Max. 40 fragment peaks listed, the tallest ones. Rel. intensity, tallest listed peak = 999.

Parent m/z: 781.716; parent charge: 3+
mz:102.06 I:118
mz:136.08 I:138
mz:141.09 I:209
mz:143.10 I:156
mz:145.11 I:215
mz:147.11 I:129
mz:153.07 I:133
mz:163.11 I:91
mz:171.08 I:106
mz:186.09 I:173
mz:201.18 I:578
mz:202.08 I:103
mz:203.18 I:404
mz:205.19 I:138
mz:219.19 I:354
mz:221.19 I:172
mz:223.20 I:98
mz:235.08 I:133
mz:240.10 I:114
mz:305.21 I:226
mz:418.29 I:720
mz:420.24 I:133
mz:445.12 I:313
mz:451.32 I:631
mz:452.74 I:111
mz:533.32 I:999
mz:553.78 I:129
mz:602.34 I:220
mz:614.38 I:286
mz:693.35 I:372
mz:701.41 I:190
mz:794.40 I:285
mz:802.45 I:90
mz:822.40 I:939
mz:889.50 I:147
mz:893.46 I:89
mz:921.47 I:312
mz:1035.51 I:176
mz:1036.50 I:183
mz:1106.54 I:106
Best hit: (itraq8)-LDC(cam)EVNANSM(ox)STSYK(itraq8)
Assignment confidence: near certain, 99%
PTMs: an iTRAQ 8-plex tag on the N-terminus, carbamidomethylation on C3, oxidation on M10 and an iTRAQ 8-plex tag on K15
Cleavages seen: 12 of 14
Measured neutral mass: 2342.126 Da
Assignments:
| m/z | ion |
|---|---|
| 451.32 | y1 |
| 614.38 | y2 |
| 701.41 | y3 |
| 802.45 | y4 |
| 889.50 | y5 |
| 418.29 | b1 |
| 533.32 | b2 |
| 693.35 | b3 |
| 822.40 | b4 |
| 921.47 | b5 |
| 1035.51 | b6 |
| 1106.54 | b7 |
| 553.78 | y7-NH3^2 |
| 794.40 | a4 |
| 893.46 | a5 |
| 186.09 | int NA |
| 202.08 | int NS |
| 235.08 | int SM(ox) |
| 102.06 | immonium E |
| 136.08 | immonium Y |
| 305.21 | cleaved tag |
| 1036.50 | b6 iso1 |

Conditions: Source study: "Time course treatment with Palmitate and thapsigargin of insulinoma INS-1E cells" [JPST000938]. The sample was sourced from Rattus rattus. Proteins digested, iTRAQ 8-plex labelled, pooled, fractionated by liquid chromatography (fractions each run separately), analysed by LC-MS/MS on LTQ Orbitrap Velos. Recorded for this sample: material: INS-1E insulinoma cells; strain: INS-1E. Enzyme used for proteolysis: trypsin. Fragmentation: HCD; instrument: LTQ Orbitrap Velos.